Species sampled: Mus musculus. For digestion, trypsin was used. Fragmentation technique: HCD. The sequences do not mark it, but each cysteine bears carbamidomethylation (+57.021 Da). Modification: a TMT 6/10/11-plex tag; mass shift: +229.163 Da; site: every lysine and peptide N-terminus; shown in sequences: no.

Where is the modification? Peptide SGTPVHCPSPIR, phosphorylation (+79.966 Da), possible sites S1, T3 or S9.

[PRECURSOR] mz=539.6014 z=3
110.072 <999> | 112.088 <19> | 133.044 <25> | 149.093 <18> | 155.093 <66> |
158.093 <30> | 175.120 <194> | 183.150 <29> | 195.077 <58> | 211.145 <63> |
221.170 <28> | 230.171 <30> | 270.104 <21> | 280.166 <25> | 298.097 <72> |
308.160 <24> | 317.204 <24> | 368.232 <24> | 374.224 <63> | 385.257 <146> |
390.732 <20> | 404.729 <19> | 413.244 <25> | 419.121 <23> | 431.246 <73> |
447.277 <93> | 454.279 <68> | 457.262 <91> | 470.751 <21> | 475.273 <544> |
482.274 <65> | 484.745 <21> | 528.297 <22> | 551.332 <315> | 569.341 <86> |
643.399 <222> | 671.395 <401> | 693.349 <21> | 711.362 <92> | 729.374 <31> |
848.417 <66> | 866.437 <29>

The observation of b3 at 475.273, b7++ at 484.745 and b5 at 671.395 is consistent with S9 and inconsistent with T3. The site that agrees with b2 at 374.224, b3 at 475.273 and b5 at 671.395 is S9 and not S1. The modification sits at S9, so the peptide is SGTPVHCPS[Phospho]PIR.

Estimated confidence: very strong, 99%
Peak labels:
m/z 110.072: Imm-H
m/z 112.088: Imm-R-NH3
m/z 133.044: Imm-C(cam)
m/z 158.093: y1-NH3
m/z 175.120: y1
m/z 183.150: int(PI-CO)
m/z 211.145: int(PI)
m/z 230.171: tag ion
m/z 270.104: int(HC-CO)
m/z 298.097: int(HC)
m/z 317.204: b1
m/z 368.232: y3-NH3
m/z 374.224: b2
m/z 385.257: y3
m/z 404.729: b6++
m/z 447.277: a3
m/z 454.279: y4-H3PO4
m/z 457.262: b3-H2O
m/z 475.273: b3
m/z 484.745: b7++
m/z 551.332: y5-H3PO4
m/z 643.399: a5
m/z 671.395: b5
m/z 711.362: y6-H3PO4
m/z 848.417: y7-H3PO4